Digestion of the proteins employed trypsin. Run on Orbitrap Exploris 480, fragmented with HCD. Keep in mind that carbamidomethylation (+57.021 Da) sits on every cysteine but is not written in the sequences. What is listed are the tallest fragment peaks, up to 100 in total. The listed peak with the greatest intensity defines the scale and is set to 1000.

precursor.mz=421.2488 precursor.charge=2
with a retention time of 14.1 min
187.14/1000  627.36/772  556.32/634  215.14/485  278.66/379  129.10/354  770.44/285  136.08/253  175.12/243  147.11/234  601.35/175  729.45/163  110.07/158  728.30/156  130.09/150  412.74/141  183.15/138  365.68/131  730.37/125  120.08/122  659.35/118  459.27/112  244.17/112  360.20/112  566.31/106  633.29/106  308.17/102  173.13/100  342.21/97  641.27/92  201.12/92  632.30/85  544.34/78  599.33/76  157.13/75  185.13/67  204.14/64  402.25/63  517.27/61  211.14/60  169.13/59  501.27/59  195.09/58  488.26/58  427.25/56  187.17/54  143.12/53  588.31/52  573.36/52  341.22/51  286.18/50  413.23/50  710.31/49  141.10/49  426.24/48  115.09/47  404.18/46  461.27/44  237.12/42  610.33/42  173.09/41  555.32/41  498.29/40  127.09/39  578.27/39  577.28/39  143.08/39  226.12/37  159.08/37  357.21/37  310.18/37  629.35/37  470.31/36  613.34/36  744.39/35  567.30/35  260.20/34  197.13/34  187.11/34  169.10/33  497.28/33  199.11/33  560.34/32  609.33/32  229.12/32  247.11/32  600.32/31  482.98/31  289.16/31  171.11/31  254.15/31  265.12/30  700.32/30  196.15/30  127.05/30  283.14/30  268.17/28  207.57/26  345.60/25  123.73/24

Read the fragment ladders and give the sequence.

Precursor m/z 421.2488 at 2+ works out to 840.483 Da neutral mass.

Series: y; read from: C-terminus; start: water plus a proton (19.018):
y1 175.12: +156.10 = R
y2 289.16: +114.04 = N
y3 360.20: +71.04 = A
y4 459.27: +99.07 = V
y5 556.32: +97.05 = P
y6 627.36: +71.04 = A
From the last y ion to the whole peptide (MH+): 214.13 = a gap that could be L/I + T

Reading the b ions from the N-terminus, with a proton (1.007) as the start:
b2 215.14: +214.13 = a gap that could be L/I + T
b3 286.18: +71.04 = A

Together the steps give {214.13}APVANR, with each open stretch written as its mass.

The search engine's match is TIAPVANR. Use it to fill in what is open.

214.13 Da is TI, whose residues add up to 214.132.
Whole peptide: calculated 840.482 Da, measured 840.483.

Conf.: secure
Labelled peaks: 175.12 -> y1; 289.16 -> y2; 360.20 -> y3; 459.27 -> y4; 556.32 -> y5; 278.66 -> y5 2+; 627.36 -> y6; 215.14 -> b2; 286.18 -> b3; 610.33 -> y6-NH3; 197.13 -> b2-H2O; 268.17 -> b3-H2O; 187.14 -> a2; 412.74 -> precursor-NH3 2+